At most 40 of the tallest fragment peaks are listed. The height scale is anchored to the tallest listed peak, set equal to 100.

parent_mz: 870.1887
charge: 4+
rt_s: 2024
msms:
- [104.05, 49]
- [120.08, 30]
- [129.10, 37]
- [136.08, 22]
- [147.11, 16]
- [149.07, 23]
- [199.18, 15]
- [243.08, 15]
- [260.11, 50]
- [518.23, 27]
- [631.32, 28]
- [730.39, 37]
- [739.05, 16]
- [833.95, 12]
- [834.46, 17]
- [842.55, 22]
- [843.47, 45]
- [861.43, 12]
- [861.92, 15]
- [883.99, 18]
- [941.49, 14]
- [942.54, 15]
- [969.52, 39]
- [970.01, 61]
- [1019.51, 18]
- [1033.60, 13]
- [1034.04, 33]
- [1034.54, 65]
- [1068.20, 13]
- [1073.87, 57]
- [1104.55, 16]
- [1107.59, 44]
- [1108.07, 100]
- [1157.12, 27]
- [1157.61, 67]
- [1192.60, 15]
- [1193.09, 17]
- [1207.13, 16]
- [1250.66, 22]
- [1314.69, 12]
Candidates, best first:
* MQYDANKQSVVFEGDVYVKRPDFELWSVK: fairly confident
Elemental formula: C159H237N39O47S
Theoretical neutral mass: 3476.7075 Da
Intensity explained: 43%
Bond coverage: 7 of 28
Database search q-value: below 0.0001
Taxon: Nitratidesulfovibrio vulgaris
Residues the ladder does not order: M1-Q2, Y3-V10, G14-V16, Y17-V28
Annotated peaks: [(147.11, "y1"), (833.95, "y13^2"), (969.52, "y16^2"), (1034.04, "y17^2"), (1107.59, "y18^2"), (1157.12, "y19^2"), (260.11, "b2"), (129.10, "y1-H2O"), (243.08, "b2-NH3"), (104.05, "immonium M"), (120.08, "immonium F"), (136.08, "immonium Y"), (970.01, "y16^2 13C"), (1034.54, "y17^2 13C")]

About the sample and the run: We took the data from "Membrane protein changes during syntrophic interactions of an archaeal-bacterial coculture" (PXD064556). Species listed for the study: Nitratidesulfovibrio vulgaris str. Hildenborough and Methanococcus maripaludis S2. Experimental condition: material: whole cells; medium: CCMA medium, anaerobic, 37 °C; time: stationary phase. The digestion used trypsin. The mass spectrometer used was Orbitrap Exploris 480, with HCD as the fragmentation method.